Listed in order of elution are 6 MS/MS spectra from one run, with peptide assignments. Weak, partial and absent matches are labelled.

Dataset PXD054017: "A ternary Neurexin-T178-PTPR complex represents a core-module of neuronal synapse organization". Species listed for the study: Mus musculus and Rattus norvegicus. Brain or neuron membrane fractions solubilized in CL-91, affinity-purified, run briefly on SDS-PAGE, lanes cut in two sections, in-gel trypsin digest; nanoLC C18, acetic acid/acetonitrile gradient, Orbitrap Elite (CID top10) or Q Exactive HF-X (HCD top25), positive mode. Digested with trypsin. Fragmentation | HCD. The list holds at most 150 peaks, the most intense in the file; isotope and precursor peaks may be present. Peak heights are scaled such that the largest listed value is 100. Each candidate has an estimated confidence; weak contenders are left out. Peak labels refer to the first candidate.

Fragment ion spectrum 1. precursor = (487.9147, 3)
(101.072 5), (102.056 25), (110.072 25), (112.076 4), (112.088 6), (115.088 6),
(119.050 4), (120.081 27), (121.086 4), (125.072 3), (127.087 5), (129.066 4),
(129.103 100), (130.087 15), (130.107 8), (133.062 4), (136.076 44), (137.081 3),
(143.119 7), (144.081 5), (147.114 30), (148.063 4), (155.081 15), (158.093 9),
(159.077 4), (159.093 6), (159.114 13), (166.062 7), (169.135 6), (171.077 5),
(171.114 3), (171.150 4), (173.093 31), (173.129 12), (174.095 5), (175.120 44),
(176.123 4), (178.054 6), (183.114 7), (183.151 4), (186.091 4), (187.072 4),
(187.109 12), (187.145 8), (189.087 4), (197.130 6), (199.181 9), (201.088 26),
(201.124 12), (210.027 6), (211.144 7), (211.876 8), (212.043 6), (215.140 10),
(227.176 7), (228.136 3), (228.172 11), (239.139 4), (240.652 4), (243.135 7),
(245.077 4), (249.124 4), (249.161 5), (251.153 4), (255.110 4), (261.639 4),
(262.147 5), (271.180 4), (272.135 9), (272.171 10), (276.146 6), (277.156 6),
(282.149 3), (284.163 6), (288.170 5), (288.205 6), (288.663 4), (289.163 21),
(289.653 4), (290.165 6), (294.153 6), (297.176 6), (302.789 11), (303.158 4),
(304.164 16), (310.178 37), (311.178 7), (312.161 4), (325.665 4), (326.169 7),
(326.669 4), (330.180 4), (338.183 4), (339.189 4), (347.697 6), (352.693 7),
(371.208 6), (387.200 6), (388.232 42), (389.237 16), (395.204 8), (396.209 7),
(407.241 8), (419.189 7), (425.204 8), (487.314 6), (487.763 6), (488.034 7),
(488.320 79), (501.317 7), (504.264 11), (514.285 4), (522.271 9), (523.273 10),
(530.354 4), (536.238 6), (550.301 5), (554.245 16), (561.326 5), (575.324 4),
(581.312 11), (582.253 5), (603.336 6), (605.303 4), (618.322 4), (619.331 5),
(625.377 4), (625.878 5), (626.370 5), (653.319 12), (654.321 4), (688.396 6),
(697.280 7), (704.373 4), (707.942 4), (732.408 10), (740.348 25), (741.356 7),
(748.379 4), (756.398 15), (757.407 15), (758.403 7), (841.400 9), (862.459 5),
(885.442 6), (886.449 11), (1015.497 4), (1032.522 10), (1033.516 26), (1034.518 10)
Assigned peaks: y_1-H2O = 129.103, imm. Y = 136.076, y_2 = 310.178, y_1 = 147.114, y_6 = 740.348, imm. H = 110.072, imm. E = 102.056, y_4 = 554.245, y_1-NH3 = 130.087, y_5 = 653.319, b_4-H2O = 504.264, b_4 = 522.271, y_7 = 841.400, y_3 = 425.204, b_3 = 407.241, y_1-H2O M+1 = 130.107, y_6 M+1 = 741.356, y_2 M+1 = 311.178, b_1 = 166.062, b_6-H2O²⁺ = 352.693, y_4-H2O = 536.238, b_5-H2O = 603.336, b_2-H2O = 276.146, b_2 = 294.153, b_4²⁺ = 261.639, y_5 M+1 = 654.321, b_6-H2O = 704.373, imm. Y M+1 = 137.081
Sequence: [+27.9949]-HKLDVTSVEDYK (good)
Calculated monoisotopic mass: 1460.7147 Da

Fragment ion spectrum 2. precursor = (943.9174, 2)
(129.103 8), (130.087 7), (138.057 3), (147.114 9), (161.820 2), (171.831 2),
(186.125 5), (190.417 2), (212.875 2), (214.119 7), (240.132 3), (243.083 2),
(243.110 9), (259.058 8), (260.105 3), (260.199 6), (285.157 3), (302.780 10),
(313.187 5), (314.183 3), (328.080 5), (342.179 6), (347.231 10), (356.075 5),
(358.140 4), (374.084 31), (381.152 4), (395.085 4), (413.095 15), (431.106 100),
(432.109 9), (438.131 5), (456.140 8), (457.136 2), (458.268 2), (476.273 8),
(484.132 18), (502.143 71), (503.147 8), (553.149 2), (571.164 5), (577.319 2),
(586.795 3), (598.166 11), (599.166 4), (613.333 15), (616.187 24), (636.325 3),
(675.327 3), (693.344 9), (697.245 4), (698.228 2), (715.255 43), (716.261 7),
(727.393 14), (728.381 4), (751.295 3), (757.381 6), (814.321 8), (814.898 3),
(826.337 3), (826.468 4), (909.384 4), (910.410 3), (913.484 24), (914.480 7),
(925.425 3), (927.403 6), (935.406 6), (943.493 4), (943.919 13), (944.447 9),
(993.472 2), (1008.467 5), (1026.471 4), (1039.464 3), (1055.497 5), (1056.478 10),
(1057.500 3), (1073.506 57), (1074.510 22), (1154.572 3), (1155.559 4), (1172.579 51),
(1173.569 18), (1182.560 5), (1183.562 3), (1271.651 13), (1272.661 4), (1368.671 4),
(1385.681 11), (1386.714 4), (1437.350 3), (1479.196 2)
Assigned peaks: b_4 = 431.106, b_5 = 502.143, y_9 = 1073.506, y_10 = 1172.579, b_7 = 715.255, b_3 = 374.084, b_6 = 616.187, y_8 = 913.484, y_9 M+1 = 1074.510, b_5-H2O = 484.132, y_5 = 613.333, b_4-H2O = 413.095, p²⁺ = 943.919, y_11 = 1271.651, y_12 = 1385.681, b_6-H2O = 598.166, y_3 = 347.231, y_9-NH3 = 1056.478, b_4 M+1 = 432.109, y_1 = 147.114, y_12²⁺ = 693.344, int(GAN) = 243.110, y_4 = 476.273, b_2 = 259.058, b_5 M+1 = 503.147, b_8 = 814.321, y_1-H2O = 129.103, y_8 M+1 = 914.480, b_7 M+1 = 716.261, int(NV) = 214.119, y_1-NH3 = 130.087, p-NH3²⁺ = 935.406, y_14²⁺ = 757.381, int(GANV) = 342.179, y_2 = 260.199, int(NVV) = 313.187, int(NV-CO) = 186.125, b_3-H2O = 356.075, y_9-H2O = 1055.497, b_6-H2O M+1 = 599.166, int(NHE) = 381.152, y_10-NH3 = 1155.559, b_7-H2O = 697.245, y_11 M+1 = 1272.661, y_12-NH3 = 1368.671, y_10²⁺ = 586.795, y_10-H2O = 1154.572, y_15²⁺ = 814.898, int(VC[+57.0215]) = 260.105, int(ANV) = 285.157, y_11²⁺ = 636.325, y_4-H2O = 458.268, b_7-NH3 = 698.228
Sequence: [+27.9949]-DDDGANVVC[+57.0215]SVNHESLK (good)
Calculated monoisotopic mass: 1885.8112 Da

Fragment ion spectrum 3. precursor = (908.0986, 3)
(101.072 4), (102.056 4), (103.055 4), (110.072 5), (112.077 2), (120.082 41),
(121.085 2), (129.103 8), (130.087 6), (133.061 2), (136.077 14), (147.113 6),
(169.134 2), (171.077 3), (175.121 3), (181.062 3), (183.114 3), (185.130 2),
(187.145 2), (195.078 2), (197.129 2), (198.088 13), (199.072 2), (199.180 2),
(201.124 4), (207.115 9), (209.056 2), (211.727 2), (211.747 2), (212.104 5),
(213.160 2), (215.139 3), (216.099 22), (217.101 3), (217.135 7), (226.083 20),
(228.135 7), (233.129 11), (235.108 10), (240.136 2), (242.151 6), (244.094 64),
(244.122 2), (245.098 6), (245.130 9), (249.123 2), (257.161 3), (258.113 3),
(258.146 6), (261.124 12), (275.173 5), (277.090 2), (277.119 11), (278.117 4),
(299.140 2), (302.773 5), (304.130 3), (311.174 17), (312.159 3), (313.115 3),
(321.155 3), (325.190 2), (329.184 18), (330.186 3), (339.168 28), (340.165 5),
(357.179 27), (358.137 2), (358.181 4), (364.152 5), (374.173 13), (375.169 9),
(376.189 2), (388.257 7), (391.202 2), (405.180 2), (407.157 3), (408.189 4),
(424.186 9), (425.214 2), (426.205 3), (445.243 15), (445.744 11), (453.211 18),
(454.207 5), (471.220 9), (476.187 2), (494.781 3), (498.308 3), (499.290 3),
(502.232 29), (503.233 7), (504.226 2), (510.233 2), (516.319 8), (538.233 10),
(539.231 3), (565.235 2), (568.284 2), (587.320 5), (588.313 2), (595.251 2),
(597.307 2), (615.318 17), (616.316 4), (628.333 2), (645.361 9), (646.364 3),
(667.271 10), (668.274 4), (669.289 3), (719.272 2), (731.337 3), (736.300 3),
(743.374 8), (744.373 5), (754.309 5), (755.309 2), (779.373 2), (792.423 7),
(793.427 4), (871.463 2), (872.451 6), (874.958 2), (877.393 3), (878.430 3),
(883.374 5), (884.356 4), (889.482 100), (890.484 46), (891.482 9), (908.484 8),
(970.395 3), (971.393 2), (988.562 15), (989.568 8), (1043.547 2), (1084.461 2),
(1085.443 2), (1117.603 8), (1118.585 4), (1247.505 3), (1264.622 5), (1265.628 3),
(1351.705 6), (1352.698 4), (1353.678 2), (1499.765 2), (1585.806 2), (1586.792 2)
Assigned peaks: y_7 = 889.482, b_2 = 244.094, y_7 M+1 = 890.484, imm. F = 120.082, int(PFEQ) = 502.232, b_3-H2O = 339.168, b_3 = 357.179, a_2 = 216.099, b_2-H2O = 226.083, b_4-H2O = 453.211, a_3 = 329.184, int(PFEQI) = 615.318, y_7²⁺ = 445.243, y_8 = 988.562, imm. Y = 136.077, int(PFE) = 374.173, int(PY) = 261.124, int(PY-CO) = 233.129, y_7²⁺ M+1 = 445.744, int(FE) = 277.119, int(PYYNE) = 667.271, int(NPYY) = 538.233, int(SF) = 235.108, int(PYY) = 424.186, int(PF) = 245.130, int(SF-CO) = 207.115, y_5 = 645.361, y_7 M+2 = 891.482, b_4 = 471.220, int(NPY) = 375.169, y_8 M+1 = 989.568, y_1-H2O = 129.103, y_9 = 1117.603, int(PFEQIQ) = 743.374, y_4 = 516.319, int(PF-CO) = 217.135, int(PFEQ) M+1 = 503.233, y_3 = 388.257, int(LN) = 228.135, y_6 = 792.423, y_2-NH3 = 258.146, int(QI) = 242.151, y_11 = 1351.705, b_2 M+1 = 245.098, y_7-NH3 = 872.451, y_1 = 147.113, y_1-NH3 = 130.087, int(ESF) = 364.152, y_2 = 275.173, int(PYYNES) = 754.309, int(PFEQIQ) M+1 = 744.373, int(NP) = 212.104, b_3 M+1 = 358.181, int(YN) = 278.117, int(PYYNE) M+1 = 668.274, int(PFEQI) M+1 = 616.316, imm. E = 102.056, y_11 M+1 = 1352.698, imm. Q = 101.072, y_6 M+1 = 793.427, y_5 M+1 = 646.364, y_2-H2O = 257.161, b_6 = 731.337, y_4-H2O = 498.308, a_2 M+1 = 217.101, int(YNE) = 407.157, y_4-NH3 = 499.290, y_8²⁺ = 494.781, int(NPYY) M+1 = 539.231, a_3 M+1 = 330.186, int(TL) = 215.139, b_7-NH3 = 877.393, int(VP-CO) = 169.134, int(VP) = 197.129, y_7-H2O = 871.463, int(LNP) = 325.190, int(FEQ) = 405.180, int(FEV) = 376.189, b_5 = 568.284, y_13 = 1585.806, int(TL-CO) = 187.145, y_5-NH3 = 628.333, imm. F M+1 = 121.085, int(PYYNES) M+1 = 755.309, int(FE-CO) = 249.123
Sequence: [+27.9949]-NTLNPYYNESFSFEVPFEQIQK (fair)

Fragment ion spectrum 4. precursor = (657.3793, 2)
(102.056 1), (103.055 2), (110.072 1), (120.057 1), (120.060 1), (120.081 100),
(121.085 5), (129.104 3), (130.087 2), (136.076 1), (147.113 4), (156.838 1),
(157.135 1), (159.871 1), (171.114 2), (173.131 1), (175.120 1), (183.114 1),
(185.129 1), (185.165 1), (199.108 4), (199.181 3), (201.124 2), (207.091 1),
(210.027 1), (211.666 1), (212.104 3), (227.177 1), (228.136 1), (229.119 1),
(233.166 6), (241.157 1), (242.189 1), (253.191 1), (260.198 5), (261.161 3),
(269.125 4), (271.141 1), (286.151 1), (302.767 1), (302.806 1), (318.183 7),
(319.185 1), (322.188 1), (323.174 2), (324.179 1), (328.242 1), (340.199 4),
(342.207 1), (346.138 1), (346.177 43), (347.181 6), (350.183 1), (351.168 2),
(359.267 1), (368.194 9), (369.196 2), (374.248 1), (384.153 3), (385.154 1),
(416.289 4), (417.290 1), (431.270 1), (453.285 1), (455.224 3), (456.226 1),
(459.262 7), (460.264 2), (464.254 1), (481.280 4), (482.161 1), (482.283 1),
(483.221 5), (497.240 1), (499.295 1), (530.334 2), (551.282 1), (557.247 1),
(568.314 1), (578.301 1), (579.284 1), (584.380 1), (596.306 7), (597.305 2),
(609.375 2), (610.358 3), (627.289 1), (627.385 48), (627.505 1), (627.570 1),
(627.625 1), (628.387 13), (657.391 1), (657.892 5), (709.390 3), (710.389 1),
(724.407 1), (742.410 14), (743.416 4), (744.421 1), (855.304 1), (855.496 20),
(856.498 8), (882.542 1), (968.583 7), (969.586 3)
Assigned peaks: imm. F = 120.081, y_6 = 627.385, b_3 = 346.177, y_8 = 855.496, y_7 = 742.410, int(PNGV) = 368.194, y_8 M+1 = 856.498, a_3 = 318.183, b_4 = 459.262, y_9 = 968.583, int(LF-CO) = 233.166, b_3 M+1 = 347.181, imm. F M+1 = 121.085, y_2 = 260.198, y_4 = 416.289, int(PNG) = 269.125, y_1 = 147.113, int(PNGVI) = 481.280, b_2 = 199.108, y_7 M+1 = 743.416, int(II-CO) = 199.181, int(DPNG) = 384.153, y_9 M+1 = 969.586, int(PN) = 212.104, y_1-H2O = 129.104, y_6-NH3 = 610.358, int(LF) = 261.161, y_1-NH3 = 130.087, a_2 = 171.114, y_5 = 530.334, b_4 M+1 = 460.264, int(PNGV) M+1 = 369.196, int(ID-CO) = 201.124, int(II) = 227.177, y_7-H2O = 724.407, a_3 M+1 = 319.185, int(PNGVI) M+1 = 482.283, int(NGV) = 271.141, y_3 = 359.267, int(ID) = 229.119, y_2-H2O = 242.189, y_7 M+2 = 744.421, int(DPNG) M+1 = 385.154, y_4 M+1 = 417.290, int(LFI) = 374.248, a_4 = 431.270
Sequence: [+27.9949]-GLFIIDPNGVIK (good)
Calculated monoisotopic mass: 1312.7391 Da

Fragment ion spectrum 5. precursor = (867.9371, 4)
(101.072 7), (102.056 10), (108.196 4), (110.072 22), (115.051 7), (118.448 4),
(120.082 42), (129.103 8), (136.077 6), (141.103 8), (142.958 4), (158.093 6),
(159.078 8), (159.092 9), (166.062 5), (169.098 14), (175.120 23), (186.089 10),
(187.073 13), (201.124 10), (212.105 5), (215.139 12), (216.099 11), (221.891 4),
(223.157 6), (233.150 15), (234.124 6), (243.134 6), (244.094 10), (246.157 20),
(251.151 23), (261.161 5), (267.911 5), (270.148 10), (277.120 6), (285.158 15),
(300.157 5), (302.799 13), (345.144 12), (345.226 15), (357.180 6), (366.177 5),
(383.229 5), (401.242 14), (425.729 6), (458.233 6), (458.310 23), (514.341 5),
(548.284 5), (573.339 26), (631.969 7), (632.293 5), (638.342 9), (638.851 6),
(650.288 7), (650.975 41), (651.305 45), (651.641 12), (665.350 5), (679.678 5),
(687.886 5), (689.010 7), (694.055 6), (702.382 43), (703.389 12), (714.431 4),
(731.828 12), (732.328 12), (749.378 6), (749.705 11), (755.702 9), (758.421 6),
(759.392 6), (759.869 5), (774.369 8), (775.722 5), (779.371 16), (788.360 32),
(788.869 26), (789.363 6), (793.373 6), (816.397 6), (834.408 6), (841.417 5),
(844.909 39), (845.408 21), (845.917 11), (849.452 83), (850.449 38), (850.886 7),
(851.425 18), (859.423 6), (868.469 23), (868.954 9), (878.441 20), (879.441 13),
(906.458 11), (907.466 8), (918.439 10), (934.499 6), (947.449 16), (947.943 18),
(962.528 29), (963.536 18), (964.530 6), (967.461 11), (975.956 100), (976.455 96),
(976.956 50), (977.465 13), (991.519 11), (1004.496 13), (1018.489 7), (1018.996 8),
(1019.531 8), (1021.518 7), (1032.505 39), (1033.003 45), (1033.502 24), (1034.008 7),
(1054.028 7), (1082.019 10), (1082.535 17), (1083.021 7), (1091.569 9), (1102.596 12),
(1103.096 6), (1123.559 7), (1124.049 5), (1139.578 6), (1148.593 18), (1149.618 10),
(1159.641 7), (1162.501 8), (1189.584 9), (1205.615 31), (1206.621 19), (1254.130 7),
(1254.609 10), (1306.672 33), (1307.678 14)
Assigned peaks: b_16²⁺ = 975.956, b_16²⁺ M+1 = 976.455, y_7 = 849.452, b_16²⁺ M+2 = 976.956, b_17²⁺ M+1 = 1033.003, b_16³⁺ M+1 = 651.305, y_6 = 702.382, imm. F = 120.082, b_16³⁺ = 650.975, b_14²⁺ = 844.909, b_17²⁺ = 1032.505, y_7 M+1 = 850.449, y_12 = 1306.672, b_13²⁺ = 788.360, y_11 = 1205.615, y_8 = 962.528, b_13²⁺ M+1 = 788.869, y_5 = 573.339, b_17²⁺ M+2 = 1033.502, b_2 = 251.151, y_1 = 175.120, y_4 = 458.310, imm. H = 110.072, b_14²⁺ M+1 = 845.408, y_2 = 246.157, y_11 M+1 = 1206.621, y_8 M+1 = 963.536, y_10 = 1148.593, b_13-H2O²⁺ = 779.371, y_3 = 345.226, y_12 M+1 = 1307.678, int(EG) = 187.073, b_16²⁺ M+3 = 977.465, b_26³⁺ = 1004.496, int(EL-CO) = 215.139, b_16³⁺ M+2 = 651.641, y_6 M+1 = 703.389, b_12²⁺ M+1 = 732.328, b_12²⁺ = 731.828, int(TGGE) = 345.144, int(TGG) = 216.099, b_14²⁺ M+2 = 845.917, b_18²⁺ = 1082.019, imm. E = 102.056, int(SI) = 201.124, int(GGE) = 244.094, b_15²⁺ = 918.439, b_21²⁺ = 1189.584, y_9 = 1091.569, int(TG) = 159.078, b_20³⁺ = 774.369, b_10 = 1162.501, int(GG) = 115.051, b_17²⁺ M+3 = 1034.008, b_19-H2O²⁺ = 1123.559, b_11²⁺ = 650.288, int(GGEL) = 357.180, imm. Y = 136.077, b_13²⁺ M+2 = 789.363, b_21³⁺ = 793.373, int(EL) = 243.134, y_1-NH3 = 158.093, int(FE) = 277.120, a_2 = 223.157, int(GEL) = 300.157, b_3 = 366.177, b_5-H2O = 548.284, int(IF) = 261.161
Sequence: LHDSISEEGH[+57.0215]HYLIFDLVTGGELFEDIVAR (speculative) / LHDSISEEGHH[+57.0215]YLIFDLVTGGELFEDIVAR (speculative) / LHDSISE[+57.0215]EGHHYLIFDLVTGGELFEDIVAR (speculative) / LHDSISEE[+57.0215]GHHYLIFDLVTGGELFEDIVAR (speculative)
The site of the modification is ambiguous.

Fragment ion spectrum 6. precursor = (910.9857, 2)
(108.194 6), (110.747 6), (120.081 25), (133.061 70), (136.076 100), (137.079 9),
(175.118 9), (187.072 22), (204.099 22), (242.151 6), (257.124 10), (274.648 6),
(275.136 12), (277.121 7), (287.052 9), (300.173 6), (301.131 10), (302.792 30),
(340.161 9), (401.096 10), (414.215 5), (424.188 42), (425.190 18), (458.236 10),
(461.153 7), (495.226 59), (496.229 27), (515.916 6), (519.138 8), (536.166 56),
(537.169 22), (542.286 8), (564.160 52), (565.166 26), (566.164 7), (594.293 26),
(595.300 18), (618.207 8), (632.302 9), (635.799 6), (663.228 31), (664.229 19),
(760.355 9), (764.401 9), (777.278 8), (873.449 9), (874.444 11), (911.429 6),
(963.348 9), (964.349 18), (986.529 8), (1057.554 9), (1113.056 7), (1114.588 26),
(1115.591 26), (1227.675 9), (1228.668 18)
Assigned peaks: b_4 = 495.226, b_3 = 424.188, b_4 M+1 = 496.229, y_11 = 1114.588, b_5 = 594.293, y_11 M+1 = 1115.591, imm. F = 120.081, b_3 M+1 = 425.190, b_5 M+1 = 595.300, y_4 = 458.236, y_1 = 175.118, y_6 = 632.302, y_12 = 1227.675, y_7 = 760.355, y_8 = 873.449, b_7 = 764.401, y_9 = 986.529, b_2 = 277.121, int(IGA) = 242.151
Sequence: [+27.9949]-TFFAVIGALLQSSGPER (good)
Calculated monoisotopic mass: 1819.9468 Da